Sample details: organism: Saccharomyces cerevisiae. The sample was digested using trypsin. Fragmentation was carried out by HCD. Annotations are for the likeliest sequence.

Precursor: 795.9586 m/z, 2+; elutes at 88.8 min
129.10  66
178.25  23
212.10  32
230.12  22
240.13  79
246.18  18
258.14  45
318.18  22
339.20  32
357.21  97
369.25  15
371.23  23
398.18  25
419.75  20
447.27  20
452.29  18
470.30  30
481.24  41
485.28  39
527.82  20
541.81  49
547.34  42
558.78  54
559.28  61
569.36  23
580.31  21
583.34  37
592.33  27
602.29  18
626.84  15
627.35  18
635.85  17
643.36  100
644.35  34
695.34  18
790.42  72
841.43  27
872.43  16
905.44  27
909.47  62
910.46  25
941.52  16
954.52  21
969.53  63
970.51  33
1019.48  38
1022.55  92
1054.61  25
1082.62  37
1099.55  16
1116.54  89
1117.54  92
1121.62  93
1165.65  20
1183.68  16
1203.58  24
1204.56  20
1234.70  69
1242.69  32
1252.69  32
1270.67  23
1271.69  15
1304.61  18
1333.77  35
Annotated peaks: 129.10 (y1-H2O), 240.13 (b2-H2O), 258.14 (b2), 318.18 (y3), 339.20 (b3-H2O), 357.21 (b3), 452.29 (b4-H2O), 470.30 (b4), 481.24 (y4), 569.36 (b5), 580.31 (y5), 695.34 (y6), 909.47 (y8), 1022.55 (y9), 1121.62 (y10), 1234.70 (y11), 1333.77 (y12)
Possible identities:
1. EKVIVILTDVYGNK 0.99
PTMs: none | Chemical formula: C73H123N17O22 | Explained intensity: 36% | Cleavages seen: 9 of 13